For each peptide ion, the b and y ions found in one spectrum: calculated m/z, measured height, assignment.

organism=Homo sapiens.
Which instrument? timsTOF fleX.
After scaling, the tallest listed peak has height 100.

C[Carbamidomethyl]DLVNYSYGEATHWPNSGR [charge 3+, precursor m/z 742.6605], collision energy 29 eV
276.065	44	b2
389.149	67	b3
427.207	88	y7^2
433.215	26	y4
488.217	47	b4
513.249	42	y9^2
530.268	43	y5
602.260	44	b5
606.281	41	y11^2
687.813	45	y12^2
716.347	28	y6
731.329	34	y13^2
755.817	47	b13^2
765.324	39	b6
812.861	36	y14^2
848.857	37	b14^2
852.356	28	b7
853.406	32	y7
869.882	100	y15^2
919.416	48	y16^2
954.454	40	y8
975.958	31	y17^2
1033.472	39	y18^2
1374.619	28	y12
1510.627	5	b13

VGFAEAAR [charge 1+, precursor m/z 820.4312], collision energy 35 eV
446.236	84	y4
517.273	100	y5
646.320	66	b7
664.341	51	y6
721.363	88	y7

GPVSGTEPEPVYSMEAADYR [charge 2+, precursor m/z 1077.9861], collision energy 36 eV
338.182	35	y2
398.203	100	b5
595.283	42	y5
628.294	54	b7
854.389	62	b9
942.399	38	y8
1301.583	39	y11

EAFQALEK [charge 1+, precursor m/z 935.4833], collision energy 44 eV
389.239	54	y3
476.214	68	b4
547.251	100	b5
588.335	56	y5
660.335	23	b6
735.404	52	y6
789.378	93	b7

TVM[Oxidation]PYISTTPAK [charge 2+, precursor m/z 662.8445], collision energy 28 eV
315.203	81	y3
348.159	88	b3
416.250	67	y4
517.298	56	y5
604.330	79	y6
717.414	52	y7
808.391	20	b7
880.477	57	y8
909.439	9	b8
977.530	100	y9
1010.486	53	b9
1124.566	49	y10
1178.576	11	b11

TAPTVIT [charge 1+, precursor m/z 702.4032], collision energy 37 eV
332.218	86	y3
371.193	100	b4
470.261	99	b5
530.318	100	y5
583.345	67	b6
601.356	49	y6

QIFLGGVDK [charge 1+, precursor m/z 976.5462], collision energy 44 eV
361.208	75	y3
418.230	100	y4
475.251	94	y5
502.302	74	b4
559.324	94	b5
588.335	86	y6
616.345	61	b6
715.414	79	b7
735.404	83	y7
830.441	41	b8
848.488	83	y8

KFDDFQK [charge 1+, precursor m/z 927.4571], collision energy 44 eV
506.225	56	b4
537.267	60	y4
652.294	44	y5
653.293	48	b5
781.352	83	b6
799.362	100	y6

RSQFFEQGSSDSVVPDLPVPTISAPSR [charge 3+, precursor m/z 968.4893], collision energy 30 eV
512.793	72	y10^2
517.273	80	y5
675.375	100	y13^2
724.909	62	y14^2
728.329	72	b13^2
777.863	91	b14^2
828.457	50	y8
940.445	71	b17^2
1024.579	44	y10
1038.505	52	b19^2
1349.742	24	y13
1448.811	9	y14

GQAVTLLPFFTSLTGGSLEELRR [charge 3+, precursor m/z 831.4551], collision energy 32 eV
257.124	78	b3
356.193	73	b4
570.325	50	b6
615.844	43	y11^2
683.409	65	b7
856.952	35	y15^2
905.478	58	y16^2
962.020	63	y17^2
1018.562	70	y18^2
1069.086	69	y19^2
1118.620	53	y20^2
1154.139	100	y21^2

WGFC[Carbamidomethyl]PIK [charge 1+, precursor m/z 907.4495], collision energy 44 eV
357.250	49	y3
391.176	39	b3
517.280	56	y4
551.207	100	b4
648.260	68	b5
664.349	71	y5
761.344	80	b6

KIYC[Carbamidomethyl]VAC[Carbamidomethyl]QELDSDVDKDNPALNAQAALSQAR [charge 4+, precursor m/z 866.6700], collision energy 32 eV
461.247	22	y4
574.331	53	y5
645.368	31	y6
716.405	100	y7
841.382	8	b14^2
844.464	73	y8
1023.475	47	b8
1029.544	21	y10
1077.478	55	b18^2
1142.628	8	y11
1218.064	47	b21^2
1445.671	33	b26^2

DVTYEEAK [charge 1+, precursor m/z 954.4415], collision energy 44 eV
476.235	100	y4
479.214	96	b4
608.256	60	b5
639.298	74	y5
740.346	61	y6

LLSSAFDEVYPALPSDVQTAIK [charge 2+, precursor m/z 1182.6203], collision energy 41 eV
472.277	60	b5
734.372	30	b7
863.415	100	b8
958.520	40	y9
962.483	81	b9
1125.546	74	b10
1239.694	69	y12
1293.636	68	b12
1406.720	57	b13